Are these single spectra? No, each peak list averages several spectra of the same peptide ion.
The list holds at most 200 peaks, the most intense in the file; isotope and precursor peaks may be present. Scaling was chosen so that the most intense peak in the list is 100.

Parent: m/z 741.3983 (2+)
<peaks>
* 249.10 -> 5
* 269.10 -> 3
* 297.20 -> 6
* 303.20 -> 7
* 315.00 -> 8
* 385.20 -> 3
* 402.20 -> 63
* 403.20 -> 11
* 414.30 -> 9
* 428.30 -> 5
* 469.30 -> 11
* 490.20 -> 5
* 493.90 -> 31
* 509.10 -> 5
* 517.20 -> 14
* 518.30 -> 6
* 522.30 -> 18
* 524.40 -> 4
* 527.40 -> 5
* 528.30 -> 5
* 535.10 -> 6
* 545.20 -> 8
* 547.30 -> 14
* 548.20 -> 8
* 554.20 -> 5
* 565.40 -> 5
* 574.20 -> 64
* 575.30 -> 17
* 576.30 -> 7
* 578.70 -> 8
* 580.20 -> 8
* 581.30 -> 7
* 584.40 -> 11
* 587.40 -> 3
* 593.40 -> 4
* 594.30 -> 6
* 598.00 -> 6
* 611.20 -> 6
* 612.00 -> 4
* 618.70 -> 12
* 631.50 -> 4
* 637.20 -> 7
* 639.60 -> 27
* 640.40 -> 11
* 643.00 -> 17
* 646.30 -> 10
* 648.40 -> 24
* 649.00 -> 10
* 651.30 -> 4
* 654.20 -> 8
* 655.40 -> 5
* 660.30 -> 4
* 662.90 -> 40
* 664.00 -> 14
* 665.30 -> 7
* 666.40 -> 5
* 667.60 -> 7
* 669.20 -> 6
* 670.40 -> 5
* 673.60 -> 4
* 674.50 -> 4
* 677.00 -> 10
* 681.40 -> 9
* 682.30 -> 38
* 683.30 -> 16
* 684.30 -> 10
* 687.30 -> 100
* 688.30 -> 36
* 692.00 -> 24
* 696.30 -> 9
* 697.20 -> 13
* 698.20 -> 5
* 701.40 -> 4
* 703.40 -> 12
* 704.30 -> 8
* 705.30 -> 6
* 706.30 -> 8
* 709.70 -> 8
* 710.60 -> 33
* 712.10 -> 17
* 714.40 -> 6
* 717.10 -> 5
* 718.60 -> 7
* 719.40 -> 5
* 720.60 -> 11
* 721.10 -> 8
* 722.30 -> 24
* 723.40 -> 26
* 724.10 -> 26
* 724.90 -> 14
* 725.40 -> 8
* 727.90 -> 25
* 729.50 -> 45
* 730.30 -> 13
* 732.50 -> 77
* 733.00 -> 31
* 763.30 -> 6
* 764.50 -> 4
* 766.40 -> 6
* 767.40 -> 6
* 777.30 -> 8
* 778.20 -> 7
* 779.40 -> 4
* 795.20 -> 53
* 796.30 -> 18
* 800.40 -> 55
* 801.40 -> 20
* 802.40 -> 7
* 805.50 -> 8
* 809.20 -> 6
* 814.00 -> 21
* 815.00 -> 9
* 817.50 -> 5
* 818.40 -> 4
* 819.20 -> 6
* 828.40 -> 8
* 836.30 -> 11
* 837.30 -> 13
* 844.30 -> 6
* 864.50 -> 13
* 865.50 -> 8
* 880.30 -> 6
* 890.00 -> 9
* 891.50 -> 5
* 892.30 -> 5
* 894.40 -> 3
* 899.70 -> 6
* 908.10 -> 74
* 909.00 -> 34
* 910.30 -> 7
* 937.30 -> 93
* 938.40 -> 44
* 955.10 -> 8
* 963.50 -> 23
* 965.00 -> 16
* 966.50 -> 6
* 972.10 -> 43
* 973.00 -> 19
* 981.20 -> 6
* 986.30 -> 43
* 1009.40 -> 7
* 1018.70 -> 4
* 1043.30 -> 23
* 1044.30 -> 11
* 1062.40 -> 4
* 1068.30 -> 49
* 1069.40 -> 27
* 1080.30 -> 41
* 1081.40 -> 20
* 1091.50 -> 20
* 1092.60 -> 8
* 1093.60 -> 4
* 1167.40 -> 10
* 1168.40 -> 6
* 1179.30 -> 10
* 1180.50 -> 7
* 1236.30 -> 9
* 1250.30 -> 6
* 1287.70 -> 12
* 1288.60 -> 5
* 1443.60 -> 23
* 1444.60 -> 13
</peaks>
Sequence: VSQVMHIIGDVAGR
P(correct): 0.99
Modifications: none
Matched intensity: 42%
Backbone bonds with an ion: 11 of 13
Taxon: Escherichia coli
Annotation:
| m/z | ion |
|---|---|
| 303.20 | y3+ |
| 402.20 | y4+ |
| 517.20 | y5+ |
| 574.20 | y6+ |
| 687.30 | y7+ |
| 800.40 | y8+ |
| 937.30 | y9+ |
| 469.30 | y9++ |
| 1068.30 | y10+ |
| 1167.40 | y11+ |
| 584.40 | y11++ |
| 648.40 | y12++ |
| 692.00 | y13++ |
| 315.00 | b3+ |
| 414.30 | b4+ |
| 545.20 | b5+ |
| 682.30 | b6+ |
| 795.20 | b7+ |
| 1080.30 | b10+ |
| 385.20 | y4-NH3+ |
| 669.20 | y7-H2O+ |
| 297.20 | b3-H2O+ |
| 528.30 | b5-NH3+ |
| 665.30 | b6-NH3+ |
| 777.30 | b7-H2O+ |
| 1062.40 | b10-H2O+ |
| 732.50 | precursor-H2O++ |
| 403.20 | y4+ isotope |
| 518.30 | y5+ isotope |
| 575.30 | y6+ isotope |
| 683.30 | b6+ isotope |
| 688.30 | y7+ isotope |
| 796.30 | b7+ isotope |
| 801.40 | y8+ isotope |
| 938.40 | y9+ isotope |
| 1069.40 | y10+ isotope |
| 1081.40 | b10+ isotope |
| 1168.40 | y11+ isotope |

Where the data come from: The sample was obtained from Escherichia coli. These are CID spectra. Fragments were measured at unit resolution, so match them within 0.5 m/z.